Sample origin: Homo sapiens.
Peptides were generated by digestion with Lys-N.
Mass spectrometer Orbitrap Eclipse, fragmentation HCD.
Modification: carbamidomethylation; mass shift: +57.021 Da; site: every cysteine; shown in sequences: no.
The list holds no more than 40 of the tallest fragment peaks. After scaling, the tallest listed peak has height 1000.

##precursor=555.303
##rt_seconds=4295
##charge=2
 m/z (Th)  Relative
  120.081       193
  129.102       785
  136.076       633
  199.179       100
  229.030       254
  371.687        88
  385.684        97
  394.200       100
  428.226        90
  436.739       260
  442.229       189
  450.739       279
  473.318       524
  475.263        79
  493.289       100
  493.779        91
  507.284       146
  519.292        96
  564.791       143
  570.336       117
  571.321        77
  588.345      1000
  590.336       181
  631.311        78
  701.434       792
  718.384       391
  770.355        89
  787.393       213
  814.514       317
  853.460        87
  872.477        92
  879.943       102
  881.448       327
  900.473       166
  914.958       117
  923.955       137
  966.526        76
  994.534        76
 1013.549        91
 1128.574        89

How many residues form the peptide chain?
Peptide length = 10 residues.

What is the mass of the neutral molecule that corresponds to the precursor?
1108.591 Da. Working: subtract the proton mass 1.00728 from the m/z, then multiply by 2.

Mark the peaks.
m/z 136.076: immonium Y
m/z 519.292: b5
m/z 590.336: b6
m/z 718.384: b7
m/z 853.460: a8
m/z 881.448: b8
m/z 994.534: b9

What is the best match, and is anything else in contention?
  KGLGYAQYLP | very high
Probable co-eluting peptide: KERVCNLIDSGTKEGASILLDGRKI/5 at m/z 555.30, with y4 473.318, y5 588.345, y7 814.514, b7 900.473, b8 1013.549, b9 1128.574